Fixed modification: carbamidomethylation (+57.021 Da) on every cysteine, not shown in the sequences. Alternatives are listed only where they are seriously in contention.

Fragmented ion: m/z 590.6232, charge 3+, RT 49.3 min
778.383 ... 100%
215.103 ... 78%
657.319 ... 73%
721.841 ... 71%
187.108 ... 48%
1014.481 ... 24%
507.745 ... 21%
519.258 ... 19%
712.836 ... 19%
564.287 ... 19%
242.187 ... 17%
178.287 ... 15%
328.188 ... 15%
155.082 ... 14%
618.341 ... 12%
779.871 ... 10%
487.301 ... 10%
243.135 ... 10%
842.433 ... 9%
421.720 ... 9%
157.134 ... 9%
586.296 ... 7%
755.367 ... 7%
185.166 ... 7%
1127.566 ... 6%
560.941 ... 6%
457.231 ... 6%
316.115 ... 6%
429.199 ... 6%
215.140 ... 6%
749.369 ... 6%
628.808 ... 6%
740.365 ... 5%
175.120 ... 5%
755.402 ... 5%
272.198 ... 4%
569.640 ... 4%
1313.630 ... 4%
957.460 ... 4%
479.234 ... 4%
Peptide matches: {"AE[Methyl]IEGEIGDSHMGLAAR": 0.90}
Modifications: methylation on E2; Precursor mass error: +3.6 ppm; Matched intensity: 84%; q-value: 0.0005; Observed mass: 1768.848 Da
Peaks accounted for:
- 175.120: y1
- 187.108: a2
- 215.103: b2
- 215.140: internal-IE-CO
- 243.135: internal-IE
- 316.115: internal-EGE
- 328.188: b3
- 421.720: y8²⁺
- 429.199: internal-IEGE
- 457.231: b4
- 479.234: y9²⁺
- 487.301: y5
- 507.745: y10²⁺
- 519.258: y15³⁺
- 564.287: y11²⁺
- 618.341: y6
- 628.808: y12²⁺
- 657.319: y13²⁺
- 712.836: y14-H2O²⁺
- 721.841: y14²⁺
- 755.402: y7
- 778.383: y15²⁺
- 842.433: y8
- 957.460: y9
- 1014.481: y10
- 1127.566: y11
- 1313.630: y13

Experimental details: Species sampled: Escherichia coli. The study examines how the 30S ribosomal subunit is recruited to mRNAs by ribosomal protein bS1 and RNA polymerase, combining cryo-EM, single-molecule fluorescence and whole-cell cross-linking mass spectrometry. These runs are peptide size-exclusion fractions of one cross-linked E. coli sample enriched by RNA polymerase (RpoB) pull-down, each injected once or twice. Recorded for this sample: fraction: peptide SEC fraction 9. Digestion enzyme: trypsin. Recorded with HCD fragmentation (instrument: Orbitrap Fusion Lumos).